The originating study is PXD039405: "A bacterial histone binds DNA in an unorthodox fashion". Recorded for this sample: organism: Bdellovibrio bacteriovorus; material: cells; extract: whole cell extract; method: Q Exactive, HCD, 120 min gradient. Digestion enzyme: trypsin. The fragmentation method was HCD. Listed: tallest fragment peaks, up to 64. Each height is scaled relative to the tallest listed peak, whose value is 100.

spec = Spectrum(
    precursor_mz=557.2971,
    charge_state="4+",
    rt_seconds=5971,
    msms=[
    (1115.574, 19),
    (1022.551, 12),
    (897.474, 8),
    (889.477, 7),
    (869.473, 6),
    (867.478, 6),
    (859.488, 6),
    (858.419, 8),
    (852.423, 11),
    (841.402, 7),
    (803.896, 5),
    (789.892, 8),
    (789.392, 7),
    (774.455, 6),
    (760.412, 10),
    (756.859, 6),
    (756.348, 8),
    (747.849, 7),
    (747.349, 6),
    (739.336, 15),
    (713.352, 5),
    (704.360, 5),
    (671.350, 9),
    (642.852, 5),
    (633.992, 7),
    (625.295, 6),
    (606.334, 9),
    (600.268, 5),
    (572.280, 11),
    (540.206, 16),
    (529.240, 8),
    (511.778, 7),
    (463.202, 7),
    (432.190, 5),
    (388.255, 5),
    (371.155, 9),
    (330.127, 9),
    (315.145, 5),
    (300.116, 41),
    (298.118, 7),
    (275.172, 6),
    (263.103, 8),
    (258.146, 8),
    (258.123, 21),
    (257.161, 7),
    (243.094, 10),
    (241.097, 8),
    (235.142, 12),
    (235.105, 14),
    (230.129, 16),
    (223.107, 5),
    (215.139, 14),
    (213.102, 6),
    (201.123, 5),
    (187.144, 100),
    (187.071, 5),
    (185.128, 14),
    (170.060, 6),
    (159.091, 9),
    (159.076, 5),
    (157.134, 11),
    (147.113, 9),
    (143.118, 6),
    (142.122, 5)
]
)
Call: TIIALHGNPGHPEDWSLLQK - 0.90
Elemental formula: C101H156N28O29
Calculated mass: 2225.1593 Da
Precursor error: -0.0 ppm
Explained intensity: 34%
Bond coverage: 9 of 19
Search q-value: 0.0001
Protein's organism: Bdellovibrio bacteriovorus
Precursor neutral mass: 2225.159 Da
Peak identities:
y1 147.113
imm(W) 159.091
a2 187.144
b2 215.139
y2-18 257.161
y2-17 258.146
y2 275.172
y3 388.255
y15^3 572.280
y18^3 671.350
y6 774.455
y14^2 789.392
y14^2 M+1 789.892
y7 889.477
y9 1115.574